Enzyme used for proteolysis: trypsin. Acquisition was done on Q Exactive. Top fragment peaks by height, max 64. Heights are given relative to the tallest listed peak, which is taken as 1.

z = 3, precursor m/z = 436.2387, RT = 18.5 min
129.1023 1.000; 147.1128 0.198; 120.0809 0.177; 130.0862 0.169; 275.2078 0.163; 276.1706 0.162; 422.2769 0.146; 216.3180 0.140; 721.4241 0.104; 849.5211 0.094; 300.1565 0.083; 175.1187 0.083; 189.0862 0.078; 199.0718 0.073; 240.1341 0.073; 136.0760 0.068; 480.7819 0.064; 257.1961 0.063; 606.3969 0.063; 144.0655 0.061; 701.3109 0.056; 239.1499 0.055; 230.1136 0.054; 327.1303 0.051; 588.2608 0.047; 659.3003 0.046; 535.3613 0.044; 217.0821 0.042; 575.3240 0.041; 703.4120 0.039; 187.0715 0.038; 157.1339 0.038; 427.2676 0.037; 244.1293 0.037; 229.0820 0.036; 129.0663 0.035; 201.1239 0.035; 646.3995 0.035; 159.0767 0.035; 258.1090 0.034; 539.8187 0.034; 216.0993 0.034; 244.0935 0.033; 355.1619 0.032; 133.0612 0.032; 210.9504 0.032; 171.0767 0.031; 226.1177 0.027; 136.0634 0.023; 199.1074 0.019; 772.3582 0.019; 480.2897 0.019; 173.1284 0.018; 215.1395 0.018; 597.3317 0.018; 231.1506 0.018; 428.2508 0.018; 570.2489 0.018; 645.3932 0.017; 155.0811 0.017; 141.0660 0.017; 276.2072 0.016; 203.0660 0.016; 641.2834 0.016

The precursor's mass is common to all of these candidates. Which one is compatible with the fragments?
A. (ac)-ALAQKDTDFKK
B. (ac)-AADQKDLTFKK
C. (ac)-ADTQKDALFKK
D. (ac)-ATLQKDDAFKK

Answer: C
The b and y ions that match come to 4 for A, 4 for B, 11 for C and 4 for D.

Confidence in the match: very high
Explained peaks:
120.0809	immonium F
129.1023	y1-H2O
130.0862	y1-NH3
147.1128	y1
229.0820	b2
257.1961	y2-H2O
275.2078	y2
300.1565	int. DAL
422.2769	y3
428.2508	int. KDAL
480.2897	y8-H2O 2+
480.7819	y8-NH3 2+
535.3613	y4
539.8187	y9 2+
597.3317	y10 2+
606.3969	y5
701.3109	b6
703.4120	y6-H2O
721.4241	y6
849.5211	y7